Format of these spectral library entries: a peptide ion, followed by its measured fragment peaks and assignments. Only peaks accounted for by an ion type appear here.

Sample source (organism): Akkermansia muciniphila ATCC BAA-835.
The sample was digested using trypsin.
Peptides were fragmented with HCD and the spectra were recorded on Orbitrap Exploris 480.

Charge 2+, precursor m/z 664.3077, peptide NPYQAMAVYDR
101.071:55 Imm-Q;104.053:62 Imm-M;136.076:349 Imm-Y;175.119:269 y1;184.108:105 a2;195.077:74 b2-NH3
212.103:104 b2;233.128:121 internal-PY-CO;261.123:72 internal-PY;292.130:81 internal-YQ;357.155:138 b3-H2O;358.139:206 b3-NH3
363.166:40 internal-YQA;375.166:227 b3;389.182:108 internal-PYQ;436.182:38 y3-NH3;453.210:146 y3;460.220:37 internal-PYQA
468.223:56 y8-H2O++;486.195:78 b4-NH3;503.224:63 b4;552.277:152 y4;557.232:77 b5-NH3;574.258:46 b5
598.771:36 y10-NH3++;607.285:118 y10++;623.314:351 y5;655.302:66 p-H2O++;754.355:488 y6;825.392:999 y7
936.424:198 y8-NH3;953.451:849 y8;1116.515:331 y9
ID confidence: almost certain

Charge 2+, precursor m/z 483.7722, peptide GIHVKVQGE
102.055:38 Imm-E;110.071:319 Imm-H;130.049:37 y1-H2O;143.118:270 a2;148.060:104 y1;171.112:38 b2
187.071:43 y2-H2O;205.082:140 y2;209.139:62 internal-HV-CO;228.134:46 internal-VQ;228.171:29 internal-VK;237.135:71 internal-HV
290.161:129 b3-H2O;308.172:321 b3;315.130:68 y3-H2O;316.115:35 y3-NH3;327.240:23 internal-VKV;333.141:64 y3
356.229:20 internal-KVQ;365.231:27 internal-HVK;373.221:31 b7-NH3++;379.242:28 a4;389.714:20 y7-H2O++;390.205:176 y7-NH3++
398.719:999 y7++;401.729:20 b8-NH3++;407.240:122 b4;410.245:20 b8++;432.209:35 y4;464.298:43 internal-HVKV
474.767:18 p-H2O++;475.258:66 p-NH3++;535.333:34 b5;543.277:33 y5-NH3;560.302:194 y5;616.395:51 b6-H2O
634.402:49 b6;642.342:38 y6-NH3;659.371:310 y6;762.461:54 b7;779.407:24 y7-NH3;796.432:180 y7
ID confidence: almost certain

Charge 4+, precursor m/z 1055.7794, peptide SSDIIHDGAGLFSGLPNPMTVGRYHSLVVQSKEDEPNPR
110.071:94 Imm-H;120.081:198 Imm-F;212.103:154 internal-PN;290.098:169 b3;375.188:141 a4;403.182:334 b4
483.268:377 y4;516.266:136 b5;612.309:420 y5;649.819:128 y11++;653.325:250 b6;670.318:139 b14-H2O++
679.323:112 b14++;727.343:201 y6;768.352:286 b7;847.101:164 y22+++;856.378:352 y7;896.411:220 b9
917.462:895 y24+++;953.436:119 b10;974.829:206 b28+++;984.469:172 y8;1047.524:119 y18-NH3++;1051.524:439 p-NH3++++
1051.775:642 p-NH3++++ isotope;1066.517:278 b11;1071.508:275 y9;1108.902:137 y30+++;1122.243:99 b32+++;1151.584:207 y32+++
1156.089:93 y20++;1189.922:207 y33+++;1199.564:185 y10;1203.595:93 b34+++;1213.594:91 b12;1235.611:290 y34+++
1270.143:348 y22++;1298.637:149 y11;1357.641:231 b14;1375.697:999 y24++;1470.722:356 b15
ID confidence: almost certain